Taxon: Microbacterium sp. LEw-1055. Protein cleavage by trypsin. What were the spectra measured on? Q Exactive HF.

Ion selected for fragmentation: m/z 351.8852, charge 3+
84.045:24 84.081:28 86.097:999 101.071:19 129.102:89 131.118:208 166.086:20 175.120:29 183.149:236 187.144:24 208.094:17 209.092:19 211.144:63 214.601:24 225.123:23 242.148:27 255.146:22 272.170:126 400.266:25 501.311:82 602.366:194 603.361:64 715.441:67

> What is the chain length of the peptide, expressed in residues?
9 amino acid residues.

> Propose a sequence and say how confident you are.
{"IQPLTTKPR": 0.99}

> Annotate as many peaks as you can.
84.05 → Q-NH3 immonium
84.08 → K-NH3 immonium
86.10 → L/I immonium
101.07 → Q immonium
175.12 → y1
183.15 → int. PL-CO
211.14 → int. PL
225.12 → b2-NH3
242.15 → b2
255.15 → y2-NH3
272.17 → y2
400.27 → y3
501.31 → y4
602.37 → y5
715.44 → y6

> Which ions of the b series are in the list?
b2.

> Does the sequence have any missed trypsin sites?
Count: 0.

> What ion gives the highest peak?
m/z 86.097 = L/I immonium; the immonium ion of leucine or isoleucine.